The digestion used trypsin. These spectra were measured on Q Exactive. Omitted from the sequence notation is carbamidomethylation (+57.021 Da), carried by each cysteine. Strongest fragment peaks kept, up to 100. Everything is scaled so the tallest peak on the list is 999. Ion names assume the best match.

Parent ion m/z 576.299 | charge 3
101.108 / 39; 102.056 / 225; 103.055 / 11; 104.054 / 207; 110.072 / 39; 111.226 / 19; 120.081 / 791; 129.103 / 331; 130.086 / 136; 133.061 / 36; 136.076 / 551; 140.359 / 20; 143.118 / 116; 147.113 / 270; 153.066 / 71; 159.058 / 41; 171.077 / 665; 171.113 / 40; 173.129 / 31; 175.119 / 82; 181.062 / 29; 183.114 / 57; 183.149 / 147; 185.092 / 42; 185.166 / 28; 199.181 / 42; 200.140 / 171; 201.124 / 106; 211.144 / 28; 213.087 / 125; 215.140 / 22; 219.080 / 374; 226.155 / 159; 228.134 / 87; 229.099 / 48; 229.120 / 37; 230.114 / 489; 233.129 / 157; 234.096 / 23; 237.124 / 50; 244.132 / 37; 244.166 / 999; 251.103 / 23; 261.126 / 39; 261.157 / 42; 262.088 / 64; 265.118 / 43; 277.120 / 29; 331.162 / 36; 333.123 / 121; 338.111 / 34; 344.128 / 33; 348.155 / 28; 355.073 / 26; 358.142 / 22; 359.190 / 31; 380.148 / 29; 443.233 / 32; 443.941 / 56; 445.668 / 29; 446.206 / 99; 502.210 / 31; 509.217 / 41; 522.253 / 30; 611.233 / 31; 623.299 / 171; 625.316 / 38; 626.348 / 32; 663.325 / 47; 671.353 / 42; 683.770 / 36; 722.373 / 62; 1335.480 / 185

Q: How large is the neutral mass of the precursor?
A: The expression (m/z − 1.00728) × 3 evaluates to 1725.875 Da.

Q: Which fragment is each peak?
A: 101.108 immonium K, 102.056 immonium E, 104.054 immonium M, 120.081 immonium F, 129.103 y1-H2O, 130.086 y1-NH3, 136.076 immonium Y, 143.118 int GL-CO, 147.113 y1, 171.113 int GL, 173.129 int VT-CO, 183.114 int VT-H2O, 185.092 int DP-CO, 200.140 a2, 201.124 int VT, 213.087 int DP, 219.080 int M(+15.99)A, 226.155 y2-H2O, 228.134 b2, 237.124 int TY-CO, 244.166 y2, 261.157 int LF, 262.088 int NM(+15.99), 265.118 int TY, 277.120 int FE, 333.123 int NM(+15.99)A, 358.142 b3-NH3, 359.190 y3, 380.148 int TYD, 446.206 b4, 522.253 y4, 623.299 y5, 722.373 y6

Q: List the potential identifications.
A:
  INM(+15.99)ALFEGLVTYDPK (secure, 99%)

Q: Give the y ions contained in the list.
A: y1, y2, y3, y4, y5 and y6.

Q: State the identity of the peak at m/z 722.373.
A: The ion y6 gives the peak at m/z 722.373; it corresponds to the last 6 residues (VTYDPK), charge 1+.

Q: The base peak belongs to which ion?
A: m/z 244.166 corresponds to y2, i.e. the last 2 residues (PK), charge 1+.

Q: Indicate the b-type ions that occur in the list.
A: b2 and b4.